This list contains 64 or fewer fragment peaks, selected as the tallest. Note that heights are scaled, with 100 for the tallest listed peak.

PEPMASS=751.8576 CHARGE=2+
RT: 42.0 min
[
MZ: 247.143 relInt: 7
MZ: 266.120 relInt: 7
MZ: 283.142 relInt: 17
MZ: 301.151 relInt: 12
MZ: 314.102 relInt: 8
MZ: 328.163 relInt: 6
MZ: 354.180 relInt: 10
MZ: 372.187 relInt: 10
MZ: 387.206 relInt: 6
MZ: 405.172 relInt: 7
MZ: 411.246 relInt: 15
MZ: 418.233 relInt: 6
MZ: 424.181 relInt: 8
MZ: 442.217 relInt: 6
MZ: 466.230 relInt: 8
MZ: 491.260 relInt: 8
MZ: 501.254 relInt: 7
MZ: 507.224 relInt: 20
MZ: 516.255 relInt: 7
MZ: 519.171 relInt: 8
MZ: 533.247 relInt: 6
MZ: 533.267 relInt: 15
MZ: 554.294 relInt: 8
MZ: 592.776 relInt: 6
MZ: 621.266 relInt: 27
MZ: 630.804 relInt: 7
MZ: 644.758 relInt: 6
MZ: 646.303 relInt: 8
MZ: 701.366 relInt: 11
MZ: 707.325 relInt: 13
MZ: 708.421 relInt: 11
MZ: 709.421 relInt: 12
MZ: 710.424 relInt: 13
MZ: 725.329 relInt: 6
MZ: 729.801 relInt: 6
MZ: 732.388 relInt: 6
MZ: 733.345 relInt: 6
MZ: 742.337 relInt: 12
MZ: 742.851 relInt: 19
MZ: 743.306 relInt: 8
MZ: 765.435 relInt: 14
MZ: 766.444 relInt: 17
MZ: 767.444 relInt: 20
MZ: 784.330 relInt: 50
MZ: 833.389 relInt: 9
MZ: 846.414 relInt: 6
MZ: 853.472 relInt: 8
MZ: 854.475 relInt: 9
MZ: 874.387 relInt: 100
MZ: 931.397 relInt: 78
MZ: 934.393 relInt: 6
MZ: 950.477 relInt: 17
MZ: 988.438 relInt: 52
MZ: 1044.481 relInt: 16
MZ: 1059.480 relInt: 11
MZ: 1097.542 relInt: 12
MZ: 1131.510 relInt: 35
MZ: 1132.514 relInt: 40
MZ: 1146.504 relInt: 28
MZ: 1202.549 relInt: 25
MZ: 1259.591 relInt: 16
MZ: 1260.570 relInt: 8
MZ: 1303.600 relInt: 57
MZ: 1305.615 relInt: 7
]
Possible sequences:
1) AQTASLFYNC[Propionamide]EGK (confidence 0.99)
Formula: C65H99N17O22S
Precursor error: +9.0 ppm
Intensity explained: 44%
Bonds covered: 8 of 12
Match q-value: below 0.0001
From protein: Translation factor GUF1, mitochondrial (GUF1, Q8N442)
Organism: Homo sapiens
Neutral mass: 1501.701 Da
Order not shown by the fragments: A1-Q2, C10-K13
Labelled peaks:
ion	m/z
b3-18	283.142
b3	301.151
b4-18	354.180
b4	372.187
y4	507.224
b6-18	554.294
y10-18(2+)	592.776
y5	621.266
b7-18	701.366
y12-18(2+)	707.325
prec-18(2+)	742.851
y6	784.330
y7	931.397
y8	1044.481
y9	1131.510
y9+i	1132.514
y10	1202.549
y11	1303.600

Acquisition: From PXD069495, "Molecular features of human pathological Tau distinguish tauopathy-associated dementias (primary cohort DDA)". Taxonomy: Homo sapiens. Sample details: material: cerebral cortex; clinical group: chronic traumatic encephalopathy; extract: sarkosyl-insoluble fraction. Digested with trypsin. Analysis was carried out on timsTOF Pro.